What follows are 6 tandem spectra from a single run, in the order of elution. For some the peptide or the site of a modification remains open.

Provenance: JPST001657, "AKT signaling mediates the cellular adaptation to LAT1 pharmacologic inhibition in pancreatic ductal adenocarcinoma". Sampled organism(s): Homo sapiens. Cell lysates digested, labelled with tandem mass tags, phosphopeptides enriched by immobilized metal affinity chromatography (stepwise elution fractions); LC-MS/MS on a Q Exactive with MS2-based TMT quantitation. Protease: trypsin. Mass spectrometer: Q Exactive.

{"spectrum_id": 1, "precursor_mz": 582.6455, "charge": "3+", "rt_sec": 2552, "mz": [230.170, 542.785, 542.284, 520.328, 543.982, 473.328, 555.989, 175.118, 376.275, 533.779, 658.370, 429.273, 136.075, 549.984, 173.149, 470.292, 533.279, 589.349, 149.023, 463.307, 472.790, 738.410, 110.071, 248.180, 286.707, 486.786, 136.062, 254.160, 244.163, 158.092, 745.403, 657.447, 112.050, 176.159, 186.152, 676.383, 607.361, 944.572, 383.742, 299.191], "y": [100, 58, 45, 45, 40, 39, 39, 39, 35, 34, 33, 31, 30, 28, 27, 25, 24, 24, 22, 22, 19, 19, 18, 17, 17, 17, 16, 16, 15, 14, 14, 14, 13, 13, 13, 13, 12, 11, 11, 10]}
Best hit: (+229.16)-RTLPS(+79.97)TSSSGSK(+229.16)
Estimated confidence: uncertain, 50%
Also possible: (+229.16)-RTLPSTSS(+79.97)SGSK(+229.16) [outside chance, 30%]; (+229.16)-RTLPSTSSS(+79.97)GSK(+229.16) [outside chance, 10%]
Precursor neutral mass: 1744.915 Da
Peak labels for the first candidate: 230.170 = cleaved tag, 244.163 = b2^2, 376.275 = y1, 383.742 = b5-H3PO4^2, 463.307 = y2, 470.292 = b2-NH3, 520.328 = y3, 549.984 = parent-H3PO4^3, 589.349 = y4-H2O, 607.361 = y4, 676.383 = y5-H2O

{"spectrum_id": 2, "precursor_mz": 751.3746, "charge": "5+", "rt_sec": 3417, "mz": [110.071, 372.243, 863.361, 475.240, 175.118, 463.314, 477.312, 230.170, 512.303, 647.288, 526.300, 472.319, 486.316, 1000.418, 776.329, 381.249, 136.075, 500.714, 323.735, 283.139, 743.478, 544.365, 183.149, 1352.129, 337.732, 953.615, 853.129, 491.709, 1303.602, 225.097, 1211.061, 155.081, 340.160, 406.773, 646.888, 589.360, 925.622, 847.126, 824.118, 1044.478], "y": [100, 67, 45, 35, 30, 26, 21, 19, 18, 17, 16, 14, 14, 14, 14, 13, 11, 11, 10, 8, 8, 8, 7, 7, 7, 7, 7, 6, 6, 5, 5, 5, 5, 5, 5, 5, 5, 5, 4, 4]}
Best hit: (+229.16)-SK(+229.16)S(+79.97)PIPGQGYLGTERPSSVSSVHSEGDYHR
Estimated confidence: probable, 85%
Also possible: none of these [outside chance, 15%]
Theoretical neutral mass: 3751.8361 Da
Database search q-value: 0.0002
Precursor neutral mass: 3751.837 Da
Order not shown by the fragments: S1-K2, S3-I5, P6-V22, G26-D27, Y28-H29
Peak labels: 110.071 = immonium H, 136.075 = immonium Y, 155.081 = int. PG, 175.118 = y1, 225.097 = int. HS, 230.170 = cleaved tag, 283.139 = int. PGQ, 337.732 = b2^2, 340.160 = int. PGQG, 372.243 = b3-H3PO4^2, 475.240 = y3, 477.312 = b5-H3PO4^2, 491.709 = y8-H2O^2, 500.714 = y8^2, 526.300 = b5^2, 646.888 = b9-H3PO4^2, 647.288 = y5, 743.478 = b3-H3PO4, 776.329 = y6, 863.361 = y7, 953.615 = b5-H3PO4, 1000.418 = y8

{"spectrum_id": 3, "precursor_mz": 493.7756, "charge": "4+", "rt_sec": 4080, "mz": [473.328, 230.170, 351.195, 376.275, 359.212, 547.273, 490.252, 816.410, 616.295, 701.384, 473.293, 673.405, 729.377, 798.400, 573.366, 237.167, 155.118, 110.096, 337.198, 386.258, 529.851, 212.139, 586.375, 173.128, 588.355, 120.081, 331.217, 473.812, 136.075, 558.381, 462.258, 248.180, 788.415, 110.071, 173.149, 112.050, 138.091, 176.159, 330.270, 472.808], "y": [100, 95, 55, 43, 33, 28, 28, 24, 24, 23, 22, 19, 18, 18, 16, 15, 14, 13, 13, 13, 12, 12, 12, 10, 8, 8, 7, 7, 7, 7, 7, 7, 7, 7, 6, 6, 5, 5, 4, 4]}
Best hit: (+229.16)-EMGS(+79.97)LSIK(+229.16)DPK(+229.16)
Estimated confidence: probable, 95%
Theoretical neutral mass: 1971.0721 Da
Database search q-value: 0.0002
Precursor neutral mass: 1971.073 Da
Order not shown by the fragments: S4-L5, I7-K8
Peak labels: 230.170 = cleaved tag, 237.167 = y2^2, 331.217 = a1, 359.212 = b1, 376.275 = y1, 462.258 = a2, 473.293 = int. K(+229.16)D, 473.328 = y2, 490.252 = b2, 529.851 = y5^2, 547.273 = b3, 558.381 = int. SIK(+229.16), 573.366 = y6^2, 586.375 = int. IK(+229.16)D, 588.355 = y3, 616.295 = b4-H3PO4, 673.405 = int. SIK(+229.16)D, 729.377 = b5-H3PO4, 816.410 = b6-H3PO4

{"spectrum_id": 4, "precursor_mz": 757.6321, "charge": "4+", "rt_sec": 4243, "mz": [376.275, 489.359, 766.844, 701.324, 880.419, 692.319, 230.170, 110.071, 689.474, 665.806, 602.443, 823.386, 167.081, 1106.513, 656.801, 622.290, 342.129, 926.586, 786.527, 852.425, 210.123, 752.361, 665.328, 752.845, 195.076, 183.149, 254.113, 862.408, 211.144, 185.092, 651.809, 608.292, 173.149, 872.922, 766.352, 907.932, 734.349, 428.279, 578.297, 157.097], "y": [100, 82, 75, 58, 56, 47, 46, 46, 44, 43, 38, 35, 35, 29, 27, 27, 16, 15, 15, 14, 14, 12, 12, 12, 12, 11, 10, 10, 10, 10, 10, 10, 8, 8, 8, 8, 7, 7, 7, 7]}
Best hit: (+229.16)-SSSSSSQPEHSAMLVSTAAS(+79.97)PSLIK(+229.16)
Estimated confidence: secure, 98%
Theoretical neutral mass: 3026.5037 Da
Precursor neutral mass: 3026.499 Da
Order not shown by the fragments: S1-S4, P8-E9, S16-S20
Peak labels: 110.071 = immonium H, 157.097 = int. PS-CO, 167.081 = int. PS-H2O, 185.092 = int. PS, 230.170 = cleaved tag, 376.275 = y1, 428.279 = y6-H3PO4^2, 489.359 = y2, 578.297 = b4, 602.443 = y3, 622.290 = b10^2, 656.801 = b11-H2O^2, 665.328 = b5, 665.806 = b11^2, 689.474 = y4, 692.319 = b12-H2O^2, 701.324 = b12^2, 734.349 = b6-H2O, 752.361 = b6, 766.844 = b13^2, 786.527 = y5, 823.386 = b14^2, 852.425 = a7, 862.408 = b7-H2O, 872.922 = b15^2, 880.419 = b7, 907.932 = b16-NH3^2, 926.586 = y7-H3PO4, 1106.513 = b9

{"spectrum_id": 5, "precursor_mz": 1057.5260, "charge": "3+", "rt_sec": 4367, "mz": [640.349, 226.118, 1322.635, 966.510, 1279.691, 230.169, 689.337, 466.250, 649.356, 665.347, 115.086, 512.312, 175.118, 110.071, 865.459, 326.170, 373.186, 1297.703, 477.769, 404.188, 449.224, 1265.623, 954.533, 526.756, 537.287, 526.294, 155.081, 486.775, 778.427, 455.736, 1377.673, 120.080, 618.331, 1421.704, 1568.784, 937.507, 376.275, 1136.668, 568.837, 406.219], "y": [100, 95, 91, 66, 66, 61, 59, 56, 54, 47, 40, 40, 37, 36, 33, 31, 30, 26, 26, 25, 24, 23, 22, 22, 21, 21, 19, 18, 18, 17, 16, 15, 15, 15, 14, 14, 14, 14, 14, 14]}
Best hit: (+229.16)-RGS(+79.97)GSALGGPLDPQFVGPSDTSLGAAPGHR
Estimated confidence: favoured, 65%
Also possible: (+229.16)-RGSGS(+79.97)ALGGPLDPQFVGPSDTSLGAAPGHR [outside chance, 35%]
Precursor neutral mass: 3169.556 Da
Peak labels for the first candidate: 110.071 = immonium H, 120.080 = immonium F, 155.081 = int. GP, 175.118 = y1, 226.118 = int. PQ, 230.169 = cleaved tag, 326.170 = int. PLD, 373.186 = int. PQF, 404.188 = b6-H2O^2, 449.224 = y4-NH3, 466.250 = y4, 477.769 = b9-H3PO4^2, 512.312 = b3-H3PO4, 526.294 = b10-H3PO4^2, 526.756 = b9^2, 537.287 = y5, 640.349 = b12-H3PO4^2, 665.347 = y7, 689.337 = b12^2, 778.427 = y8, 865.459 = y9, 954.533 = b9-H3PO4, 966.510 = y10, 1265.623 = y13, 1279.691 = b12-H3PO4, 1322.635 = y14, 1377.673 = b12, 1421.704 = y15, 1568.784 = y16

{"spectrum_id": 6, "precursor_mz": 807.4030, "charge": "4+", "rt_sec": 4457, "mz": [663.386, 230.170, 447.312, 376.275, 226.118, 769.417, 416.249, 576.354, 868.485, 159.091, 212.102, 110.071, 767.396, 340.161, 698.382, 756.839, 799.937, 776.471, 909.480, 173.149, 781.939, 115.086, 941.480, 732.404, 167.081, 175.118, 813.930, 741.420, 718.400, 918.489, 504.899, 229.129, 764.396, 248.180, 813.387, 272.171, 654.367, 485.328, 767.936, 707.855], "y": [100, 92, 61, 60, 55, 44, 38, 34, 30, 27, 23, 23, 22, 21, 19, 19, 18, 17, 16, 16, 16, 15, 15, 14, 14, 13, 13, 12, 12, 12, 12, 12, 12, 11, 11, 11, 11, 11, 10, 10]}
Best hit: (+229.16)-RS(+79.97)QERDNLGM(+15.99)LVWSPNQNLSEAK(+229.16)
Estimated confidence: probable, 90%
Theoretical neutral mass: 3225.6008 Da
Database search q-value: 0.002
Precursor neutral mass: 3225.583 Da
Order not shown by the fragments: R1-M10, V12-N18
Peak labels: 159.091 = immonium W, 212.102 = int. PN, 230.170 = cleaved tag, 340.161 = int. PNQ, 376.275 = y1, 447.312 = y2, 504.899 = b10^3, 576.354 = y3, 663.386 = y4, 707.855 = b10-H3PO4^2, 756.839 = b10^2, 764.396 = b11-H3PO4^2, 776.471 = y5, 813.387 = b11^2, 813.930 = b12-H3PO4^2